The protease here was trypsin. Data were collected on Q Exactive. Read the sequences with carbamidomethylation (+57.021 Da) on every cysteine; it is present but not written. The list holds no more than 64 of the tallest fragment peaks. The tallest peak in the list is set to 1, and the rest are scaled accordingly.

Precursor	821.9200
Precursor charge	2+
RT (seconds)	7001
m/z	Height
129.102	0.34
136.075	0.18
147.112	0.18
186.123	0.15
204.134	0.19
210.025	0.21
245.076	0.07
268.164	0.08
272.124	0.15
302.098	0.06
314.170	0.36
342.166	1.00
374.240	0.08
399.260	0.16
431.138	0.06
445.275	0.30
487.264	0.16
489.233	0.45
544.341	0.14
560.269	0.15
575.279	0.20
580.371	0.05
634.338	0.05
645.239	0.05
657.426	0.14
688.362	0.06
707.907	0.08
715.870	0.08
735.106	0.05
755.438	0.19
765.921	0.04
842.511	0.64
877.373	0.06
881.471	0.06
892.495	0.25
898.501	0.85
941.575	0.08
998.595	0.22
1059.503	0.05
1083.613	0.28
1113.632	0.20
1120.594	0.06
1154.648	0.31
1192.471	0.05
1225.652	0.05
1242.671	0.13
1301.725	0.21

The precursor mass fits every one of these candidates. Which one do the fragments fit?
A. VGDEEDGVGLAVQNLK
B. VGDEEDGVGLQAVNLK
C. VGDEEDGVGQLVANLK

C, which is VGDEEDGVGQLVANLK. b and y ions matched: 9 for A, 10 for B and 12 for C.

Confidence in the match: very strong, 99%
Assignments: 129.102 a2; 147.112 y1; 272.124 b3; 302.098 int GDE; 374.240 y3; 431.138 int GDEE; 445.275 y4; 544.341 y5; 645.239 b6; 657.426 y6; 842.511 y8; 941.575 y9; 998.595 y10; 1113.632 y11; 1225.652 y12-NH3; 1242.671 y12